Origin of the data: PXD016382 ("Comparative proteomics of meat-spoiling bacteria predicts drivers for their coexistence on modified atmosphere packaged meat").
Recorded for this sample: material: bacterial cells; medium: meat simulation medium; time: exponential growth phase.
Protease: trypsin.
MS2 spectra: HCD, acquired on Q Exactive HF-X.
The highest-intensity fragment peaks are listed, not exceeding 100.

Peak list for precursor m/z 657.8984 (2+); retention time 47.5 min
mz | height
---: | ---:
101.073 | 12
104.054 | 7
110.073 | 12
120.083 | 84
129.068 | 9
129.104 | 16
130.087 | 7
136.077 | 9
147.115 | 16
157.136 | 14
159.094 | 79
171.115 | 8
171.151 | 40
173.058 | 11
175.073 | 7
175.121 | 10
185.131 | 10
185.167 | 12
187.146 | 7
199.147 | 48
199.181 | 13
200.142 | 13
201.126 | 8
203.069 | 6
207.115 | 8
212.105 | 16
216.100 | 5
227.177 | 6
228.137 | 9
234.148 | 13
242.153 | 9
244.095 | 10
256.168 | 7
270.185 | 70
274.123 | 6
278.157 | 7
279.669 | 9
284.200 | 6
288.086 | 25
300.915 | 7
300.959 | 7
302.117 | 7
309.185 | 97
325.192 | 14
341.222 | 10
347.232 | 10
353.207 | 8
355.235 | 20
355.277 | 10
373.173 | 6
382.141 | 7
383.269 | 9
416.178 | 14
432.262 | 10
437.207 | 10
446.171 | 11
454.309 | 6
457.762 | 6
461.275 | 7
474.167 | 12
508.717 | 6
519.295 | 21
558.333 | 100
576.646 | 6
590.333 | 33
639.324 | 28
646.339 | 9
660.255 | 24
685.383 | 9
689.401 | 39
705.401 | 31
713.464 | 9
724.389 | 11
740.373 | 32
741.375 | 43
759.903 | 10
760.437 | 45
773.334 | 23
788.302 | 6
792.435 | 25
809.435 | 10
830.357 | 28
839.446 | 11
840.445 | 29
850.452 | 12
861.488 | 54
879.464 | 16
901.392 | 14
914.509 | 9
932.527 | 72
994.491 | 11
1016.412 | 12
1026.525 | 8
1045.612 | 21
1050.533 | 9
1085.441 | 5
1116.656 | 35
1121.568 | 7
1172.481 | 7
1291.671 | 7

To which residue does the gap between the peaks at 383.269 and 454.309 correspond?
Delta = 71.040; match: alanine (A) (residue mass 71.037).

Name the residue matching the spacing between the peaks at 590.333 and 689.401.
Measured gap 99.068 versus residue mass 99.068: a match to valine (V).

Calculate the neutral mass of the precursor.
Applying (m/z − 1.00728) × 2 yields 1313.782 Da.

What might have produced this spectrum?
VVAIATAVASGSIR [secure]

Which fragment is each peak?
y_10 = 932.527, b_3 = 270.185, y_9 = 861.488, b_2 = 199.147, y_8 = 760.437, a_2 = 171.151, y_7 = 689.401, y_12 = 1116.656, y_6 = 590.333, y_5 = 519.295, y_11 = 1045.612, y_1 = 175.121, y_4 = 432.262, a_4 = 355.277, b_4 = 383.269, int(AVA) = 242.153, y_10-H2O = 914.509, int(AIA) = 256.168, int(VAI) = 284.200, y_10-H2O 2+ = 457.762, b_5 = 454.309, int(ASG) = 216.100

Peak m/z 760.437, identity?
The ion at m/z 760.437 is y_8, corresponding to the last 8 residues (AVASGSIR), charge 1+.

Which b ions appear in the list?
b2, b3, b4 and b5.